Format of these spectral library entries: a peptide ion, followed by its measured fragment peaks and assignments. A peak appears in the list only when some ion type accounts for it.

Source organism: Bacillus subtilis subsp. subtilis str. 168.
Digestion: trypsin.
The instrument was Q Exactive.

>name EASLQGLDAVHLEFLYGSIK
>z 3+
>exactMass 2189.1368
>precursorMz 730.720
# Ion m/z	I(rel)	assignment
101.072	296	imm Q
102.056	355	a1
110.072	666	imm H
120.081	957	imm F
129.102	665	y1-H2O
130.087	342	y1-NH3
136.076	581	imm Y
143.118	202	int(GL-CO)
147.113	700	y1
171.113	226	int(GL)
173.093	818	a2
173.129	896	int(SL-CO)
183.076	447	b2-H2O
186.089	138	int(QG)
201.088	456	b2
201.123	487	int(SL)
215.140	279	int(LE-CO)
242.150	192	int(LQ)
243.136	147	int(LE)
260.199	207	y2
270.109	562	b3-H2O
286.140	186	int(GLD)
288.121	390	b3
357.178	498	int(GLDA)
383.193	190	b4-H2O
404.252	304	y4
567.313	273	y5
603.834	473	y10++
827.468	174	y7
831.451	840	y15++
886.476	167	y16-H2O++
886.964	778	y16-NH3++
895.472	248	y16++
956.506	350	y8
1069.588	312	y9
1206.645	999	y10
1491.783	330	y13
Estimated probability: 0.99

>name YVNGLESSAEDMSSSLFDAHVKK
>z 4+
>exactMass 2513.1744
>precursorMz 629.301
# Ion m/z	I(rel)	assignment
102.055	361	imm E
104.053	192	imm M
110.072	166	imm H
120.081	316	imm F
129.102	247	y1-H2O
130.087	130	y1-NH3
136.076	999	imm Y
147.113	262	y1
235.144	463	a2
263.139	139	b2
275.208	162	y2
285.156	171	int(NGL)
316.112	94	int(AED)
434.204	93	b4
582.374	138	y5
697.393	156	y6
797.375	87	y14++
844.466	296	y7
1044.576	93	y9
1131.614	101	y10
1218.650	339	y11
Estimated probability: 0.99

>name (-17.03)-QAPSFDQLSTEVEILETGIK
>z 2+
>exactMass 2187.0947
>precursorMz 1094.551
# Ion m/z	I(rel)	assignment
120.081	213	imm F
129.102	121	y1-H2O
130.087	78	y1-NH3
147.113	188	y1
157.097	156	int(PS-CO)
167.082	139	int(PS-H2O)
185.092	182	int(PS)
244.092	82	int(DQ)
280.131	147	b3
314.150	96	int(PSF-H2O)
317.219	191	y3
332.159	63	int(PSF)
349.150	280	b4-H2O
367.162	186	b4
391.161	122	int(FDQ)
418.267	396	y4
447.188	859	int(PSFD)
496.219	323	b5-H2O
514.227	157	b5
547.313	287	y5
575.247	571	int(PSFDQ)
629.260	159	b6
660.402	307	y6
688.331	183	int(PSFDQL)
757.321	176	b7
773.480	154	y7
870.394	426	b8
902.525	276	y8
1001.590	233	y9
1130.632	232	y10
1231.681	350	y11
1300.705	108	y12-H2O
1318.712	999	y12
1431.795	334	y13
1541.834	80	y14-H2O
1559.844	85	y14
1674.886	152	y15
2006.034	163	y18
Estimated probability: 0.99

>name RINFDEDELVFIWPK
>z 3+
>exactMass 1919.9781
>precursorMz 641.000
# Ion m/z	I(rel)	assignment
102.055	150	imm E
120.081	585	imm F
129.102	264	y1-H2O
130.086	148	y1-NH3
147.113	242	y1
159.092	449	imm W
185.165	255	int(LV-CO)
213.161	69	int(LV)
226.156	129	y2-H2O
244.166	999	y2
245.076	174	int(DE)
247.144	192	int(VF)
360.230	73	int(LVF)
430.244	256	y3
543.326	72	y4
646.333	173	b5
690.396	331	y5
775.366	77	b6
789.462	160	y6
890.404	626	b7
1019.442	845	b8
1132.530	226	b9
Estimated probability: 0.99